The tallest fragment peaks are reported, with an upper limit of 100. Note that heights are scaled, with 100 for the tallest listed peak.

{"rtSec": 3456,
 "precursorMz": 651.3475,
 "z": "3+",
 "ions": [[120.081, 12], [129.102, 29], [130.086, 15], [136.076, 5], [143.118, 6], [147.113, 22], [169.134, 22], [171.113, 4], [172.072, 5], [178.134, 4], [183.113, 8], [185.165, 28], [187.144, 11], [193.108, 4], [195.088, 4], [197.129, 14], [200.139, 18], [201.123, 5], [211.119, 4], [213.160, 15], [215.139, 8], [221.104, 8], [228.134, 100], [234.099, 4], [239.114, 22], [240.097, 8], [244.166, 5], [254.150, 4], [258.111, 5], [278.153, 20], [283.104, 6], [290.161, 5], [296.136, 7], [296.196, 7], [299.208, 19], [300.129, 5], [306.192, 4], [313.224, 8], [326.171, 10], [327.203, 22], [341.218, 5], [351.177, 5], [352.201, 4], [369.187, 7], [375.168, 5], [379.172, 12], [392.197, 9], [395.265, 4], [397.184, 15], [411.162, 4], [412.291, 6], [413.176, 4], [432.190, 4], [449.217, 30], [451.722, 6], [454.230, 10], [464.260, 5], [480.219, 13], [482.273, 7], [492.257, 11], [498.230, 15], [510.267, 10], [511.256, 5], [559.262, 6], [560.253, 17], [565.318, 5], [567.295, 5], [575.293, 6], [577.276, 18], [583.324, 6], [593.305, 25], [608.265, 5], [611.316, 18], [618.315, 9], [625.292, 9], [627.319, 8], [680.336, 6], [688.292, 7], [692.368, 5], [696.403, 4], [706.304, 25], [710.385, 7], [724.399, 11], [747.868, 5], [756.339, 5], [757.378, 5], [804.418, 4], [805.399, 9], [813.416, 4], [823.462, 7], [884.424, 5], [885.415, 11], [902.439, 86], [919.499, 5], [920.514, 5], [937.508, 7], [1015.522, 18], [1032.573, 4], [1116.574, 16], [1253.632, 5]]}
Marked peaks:
y1 +K	147.113
y2 +M	278.153
y3 +N	392.197
y4 +G	449.217
y5 +Q	577.276
y8 +PVE	902.439
y8^2	451.722
y9 +L	1015.522
y10 +T	1116.574
y11 +H	1253.632
y11^2	627.319
y15^2	813.416
y17^2 +IV	919.499
b3 +GGI	228.134
b4 +V	327.203
b10	937.508
y1-18	129.102
y1-17	130.086
y3-17	375.168
y4-17	432.190
y5-17	560.253
y8-18	884.424
y8-17	885.415
y11-18^2	618.315
y14-18^2	747.868
y15-18^2	804.418
b11-18	1032.573
b12-18^2	565.318
a3	200.139
a4	299.208
GI-28 internal	143.118
PV-28 internal	169.134
GI internal	171.113
GN internal	172.072
IV-28 internal	185.165
LT-28 internal	187.144
PV internal	197.129
TH-28 internal	211.119
IV internal	213.160
LT internal	215.139
TH-18 internal	221.104
TH internal	239.114
EQ-18 internal	240.097
EQ internal	258.111
GTH internal	296.136
QGN internal	300.129
PVE internal	326.171
TGTH internal	397.184
PVEQ internal	454.230
PVEQGN internal	625.292
Suggested sequence: GGIVLTGTHTLPVEQGNMK
Est. probability: 0.99
Alternatives: none close
Modifications: none | Theoretical neutral mass: 1951.0197 Da | Error: +0.5 ppm | Matched intensity: 67% | Residues whose order the peaks leave open: L5-T8, P12-E14

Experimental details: The protease here was trypsin. The instrument used was Q Exactive.